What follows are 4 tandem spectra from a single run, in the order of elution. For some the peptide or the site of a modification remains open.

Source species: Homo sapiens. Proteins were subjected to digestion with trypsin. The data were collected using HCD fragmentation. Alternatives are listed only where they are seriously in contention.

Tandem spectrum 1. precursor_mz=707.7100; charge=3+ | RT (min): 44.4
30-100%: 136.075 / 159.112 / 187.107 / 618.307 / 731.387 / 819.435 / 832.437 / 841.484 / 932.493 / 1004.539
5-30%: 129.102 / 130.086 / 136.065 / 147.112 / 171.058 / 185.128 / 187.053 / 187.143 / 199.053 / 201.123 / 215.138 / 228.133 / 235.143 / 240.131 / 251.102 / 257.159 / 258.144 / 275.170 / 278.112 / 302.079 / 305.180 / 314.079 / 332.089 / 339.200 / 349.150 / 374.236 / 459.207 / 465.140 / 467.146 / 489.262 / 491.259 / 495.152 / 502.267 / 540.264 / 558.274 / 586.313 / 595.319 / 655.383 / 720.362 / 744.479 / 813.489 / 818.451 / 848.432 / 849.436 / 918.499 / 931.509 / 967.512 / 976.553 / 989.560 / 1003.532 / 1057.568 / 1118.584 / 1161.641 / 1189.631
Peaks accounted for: y1 +K at 147.112 | y2 +Q at 275.170 | y3 +V at 374.236 | y4 +D at 489.262 | y5 +E at 618.307 | y6 +I at 731.387 | y7 +T at 832.437 | y8 +V at 931.509 | y18^2 at 967.512 | b2 +SV at 187.107 | b9 at 841.484 | b10 +Y at 1004.539 | b11 +N at 1118.584 | b12 +A at 1189.631 | b12^2 at 595.319 | y1-H2O at 129.102 | y1-NH3 at 130.086 | y2-H2O at 257.159 | y2-NH3 at 258.144 | b12-H2O^2 at 586.313 | a2 at 159.112 | a9 at 813.489 | a10 at 976.553 | internal TI-CO at 187.143 | internal SL at 201.123 | internal TI at 215.138 | internal VQ at 228.133 | internal YN at 278.112 | internal YNA at 349.150 | internal TIED at 459.207 | imm Y at 136.075
Sequence: SVGGIRASLYNAVTIEDVQK picked at isotope +1 (confidence 0.90)
PTMs: none | Calculated mass: 2119.1273 Da

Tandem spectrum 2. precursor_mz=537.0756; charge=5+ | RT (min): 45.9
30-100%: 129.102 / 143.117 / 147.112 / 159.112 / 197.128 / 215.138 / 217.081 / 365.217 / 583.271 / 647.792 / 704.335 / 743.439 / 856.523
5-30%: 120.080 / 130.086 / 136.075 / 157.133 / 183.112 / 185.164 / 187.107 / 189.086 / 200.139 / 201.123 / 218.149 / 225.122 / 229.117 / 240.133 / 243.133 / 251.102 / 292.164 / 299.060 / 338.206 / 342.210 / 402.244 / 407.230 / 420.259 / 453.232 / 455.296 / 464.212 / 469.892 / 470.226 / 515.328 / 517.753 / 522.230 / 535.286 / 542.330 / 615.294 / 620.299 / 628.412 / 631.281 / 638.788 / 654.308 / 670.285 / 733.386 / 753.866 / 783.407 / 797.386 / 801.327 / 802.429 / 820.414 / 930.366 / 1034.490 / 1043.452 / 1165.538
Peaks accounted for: y1 +K at 147.112 | y2 +A at 218.149 | y3 +F at 365.217 | y3^2 at 183.112 | y6 +SSD at 654.308 | y9 +SHR at 1034.490 | y9^2 at 517.753 | y10 +M at 1165.538 | y10^2 at 583.271 | y11^2 +E at 647.792 | y12^2 +L at 704.335 | y12^3 at 469.892 | y13^2 +V at 753.866 | y14^2 +S at 797.386 | b2 +EL at 243.133 | y1-H2O at 129.102 | y1-NH3 at 130.086 | y2-H2O at 200.139 | y2-NH3 at 201.123 | y11-H2O^2 at 638.788 | b2-H2O at 225.122 | b3-H2O at 338.206 | b4-H2O at 453.232 | a2 at 215.138 | internal SV-CO at 159.112 | internal SV at 187.107 | internal LD at 229.117 | internal YK at 292.164 | internal KGVG at 342.210 | internal DYKG at 464.212 | imm F at 120.080 | imm Y at 136.075 | y12^3 13C at 470.226
Sequence: ELLDYKGVGISVLEMSHRSSDFAK (confidence 0.90)
PTMs: none | Calculated mass: 2680.3531 Da

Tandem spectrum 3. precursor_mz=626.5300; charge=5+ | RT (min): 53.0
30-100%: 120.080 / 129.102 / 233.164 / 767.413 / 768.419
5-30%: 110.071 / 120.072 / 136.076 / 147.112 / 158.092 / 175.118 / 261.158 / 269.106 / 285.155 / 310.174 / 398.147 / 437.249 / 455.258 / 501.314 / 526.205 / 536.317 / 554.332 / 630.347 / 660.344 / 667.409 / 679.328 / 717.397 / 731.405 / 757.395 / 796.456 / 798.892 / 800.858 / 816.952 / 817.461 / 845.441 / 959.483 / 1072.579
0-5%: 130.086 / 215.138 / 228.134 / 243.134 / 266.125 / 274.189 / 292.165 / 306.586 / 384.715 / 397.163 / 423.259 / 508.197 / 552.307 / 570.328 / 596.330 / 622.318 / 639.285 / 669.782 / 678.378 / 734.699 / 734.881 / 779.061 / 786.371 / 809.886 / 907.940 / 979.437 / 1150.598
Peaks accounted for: y1 +R at 175.118 | y2 +V at 274.189 | y4 +NL at 501.314 | y5 +E at 630.347 | y6 +T at 731.405 | y7 +N at 845.441 | y8 +N at 959.483 | y9 +I at 1072.579 | y1-NH3 at 158.092 | a3 at 228.134 | internal IINN at 455.258 | imm H at 110.071 | imm F at 120.080
Sequence: [Acetyl]-GVGISVLEMSHRSSDFAKIINNTENLVR (confidence 0.90)
PTMs: acetylation on the N-terminus | Calculated mass: 3127.6084 Da

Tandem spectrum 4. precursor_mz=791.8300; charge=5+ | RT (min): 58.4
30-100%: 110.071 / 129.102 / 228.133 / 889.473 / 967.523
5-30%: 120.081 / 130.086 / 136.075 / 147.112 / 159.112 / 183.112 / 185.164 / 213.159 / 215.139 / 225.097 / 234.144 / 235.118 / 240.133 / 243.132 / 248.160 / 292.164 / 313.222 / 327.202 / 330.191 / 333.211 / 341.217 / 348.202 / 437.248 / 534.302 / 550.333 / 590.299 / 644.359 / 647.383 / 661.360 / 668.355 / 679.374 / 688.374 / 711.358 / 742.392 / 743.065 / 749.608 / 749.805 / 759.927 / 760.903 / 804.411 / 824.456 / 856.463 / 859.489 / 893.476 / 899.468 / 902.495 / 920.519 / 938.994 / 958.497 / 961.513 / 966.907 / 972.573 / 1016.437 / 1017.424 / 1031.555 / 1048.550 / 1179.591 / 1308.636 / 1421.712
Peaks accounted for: y1 +K at 147.112 | y3^2 +FA at 183.112 | b3 +LPH at 348.202 | b5 +SV at 534.302 | b6 +L at 647.383 | y1-H2O at 129.102 | y1-NH3 at 130.086 | b3-H2O at 330.191 | imm H at 110.071 | imm F at 120.081 | imm Y at 136.075
Sequence: LPHSVLLEIQKELLDYKGVGISVLEM[Oxidation]SHRSSDFAK (confidence 0.60)